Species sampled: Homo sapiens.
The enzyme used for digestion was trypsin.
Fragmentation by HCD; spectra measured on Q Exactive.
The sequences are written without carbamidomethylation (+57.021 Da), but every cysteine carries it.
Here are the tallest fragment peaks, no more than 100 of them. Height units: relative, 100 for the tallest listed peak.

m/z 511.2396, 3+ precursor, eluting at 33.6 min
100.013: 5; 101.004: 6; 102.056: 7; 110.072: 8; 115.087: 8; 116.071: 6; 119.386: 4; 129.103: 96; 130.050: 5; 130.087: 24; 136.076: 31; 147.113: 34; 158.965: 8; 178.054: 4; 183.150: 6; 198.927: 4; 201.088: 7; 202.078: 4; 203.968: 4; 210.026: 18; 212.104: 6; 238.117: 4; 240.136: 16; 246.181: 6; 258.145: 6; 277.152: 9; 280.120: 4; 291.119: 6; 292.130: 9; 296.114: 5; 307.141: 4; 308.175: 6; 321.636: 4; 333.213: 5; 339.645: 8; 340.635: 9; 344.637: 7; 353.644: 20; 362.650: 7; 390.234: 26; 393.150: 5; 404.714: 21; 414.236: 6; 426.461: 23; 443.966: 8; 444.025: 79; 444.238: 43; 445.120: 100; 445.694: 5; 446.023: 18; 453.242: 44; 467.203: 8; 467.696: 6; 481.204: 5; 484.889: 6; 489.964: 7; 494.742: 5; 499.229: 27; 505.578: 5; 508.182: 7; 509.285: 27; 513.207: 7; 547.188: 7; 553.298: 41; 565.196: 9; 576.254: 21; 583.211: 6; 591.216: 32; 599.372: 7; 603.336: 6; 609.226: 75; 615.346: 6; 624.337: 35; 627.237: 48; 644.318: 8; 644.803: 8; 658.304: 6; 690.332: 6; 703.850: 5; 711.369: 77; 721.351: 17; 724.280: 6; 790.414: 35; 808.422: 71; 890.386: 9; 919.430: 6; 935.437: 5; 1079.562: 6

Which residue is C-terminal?
Lysine, i.e. K.

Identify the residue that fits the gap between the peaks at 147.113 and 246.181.
Between the peaks lies a gap of 99.068, matching valine (V), for which the residue mass is 99.068.

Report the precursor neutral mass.
It is 1530.697 Da, since (m/z − 1.00728) × 3 gives that value.

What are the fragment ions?
a1 at 102.06, imm H at 110.07, y1-18 at 129.10, y1-17 at 130.09, imm Y at 136.08, y1 at 147.11, y2 at 246.18, y5(2+) at 277.15, int AYG at 292.13, y3 at 333.21, b7-18(2+) at 353.64, b7(2+) at 362.65, y4 at 390.23, y8(2+) at 404.71, y9-18(2+) at 444.24, y9(2+) at 453.24, b10-18(2+) at 481.20, b5-18 at 508.18, y5 at 553.30, b6-18 at 609.23, y6 at 624.34, b6 at 627.24, y7 at 711.37, y8-18 at 790.41, y8 at 808.42

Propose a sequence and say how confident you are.
EGDHSTPPSAYGSVK
Confidence: very strong